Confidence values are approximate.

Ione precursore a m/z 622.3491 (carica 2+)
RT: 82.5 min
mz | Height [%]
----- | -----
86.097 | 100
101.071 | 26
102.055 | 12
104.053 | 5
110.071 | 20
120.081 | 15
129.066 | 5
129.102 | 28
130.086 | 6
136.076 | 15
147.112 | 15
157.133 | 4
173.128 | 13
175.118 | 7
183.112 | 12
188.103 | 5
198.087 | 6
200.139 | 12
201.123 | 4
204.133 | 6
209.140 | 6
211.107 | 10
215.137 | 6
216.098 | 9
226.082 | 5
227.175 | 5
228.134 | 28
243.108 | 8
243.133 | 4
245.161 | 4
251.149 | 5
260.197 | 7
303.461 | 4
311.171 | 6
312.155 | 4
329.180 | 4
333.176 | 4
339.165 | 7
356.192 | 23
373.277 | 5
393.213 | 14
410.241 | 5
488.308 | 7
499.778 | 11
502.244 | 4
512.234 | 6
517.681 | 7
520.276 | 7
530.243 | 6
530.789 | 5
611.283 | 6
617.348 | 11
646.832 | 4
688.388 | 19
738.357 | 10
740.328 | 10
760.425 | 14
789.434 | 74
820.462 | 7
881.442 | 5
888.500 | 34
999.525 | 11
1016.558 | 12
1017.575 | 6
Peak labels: y1 (147.112), y2 (260.197), y3 (373.277), y4 (488.308), y5 (617.348), y6 (688.388), y7 (789.434), y8 (888.500), y9 (1016.558), b2 (228.134), b3 (356.192), y1-H2O (129.102), y1-NH3 (130.086), y9-NH3 (999.525), y9-H2O^2 (499.778), b2-NH3 (211.107), b3-NH3 (339.165), a2 (200.139), int VT-CO (173.128), int VT-H2O (183.112), int VT (201.123), int LL (227.175), int NQ (243.108), int QVT-H2O (311.171), int QVT (329.180), L/I immonium (86.097), Q immonium (101.071), E immonium (102.055)
Best hit: LNQVTAEDLLK
Conf.: 0.99
PTMs: none
Chemical formula: C54H94N14O19
Theoretical neutral mass: 1242.6820 Da
Matched intensity: 67%
Backbone bonds with an ion: 9 of 10
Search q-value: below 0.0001
Source protein: DUF2624 domain-containing protein (BATR1942_10870, A0ABM5LZ27)
Neutral mass: 1242.684 Da

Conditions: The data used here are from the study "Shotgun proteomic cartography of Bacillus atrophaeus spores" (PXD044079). organism=Bacillus atrophaeus ATCC 9372. Protease used: trypsin. The experiment used Q Exactive HF as its mass spectrometer.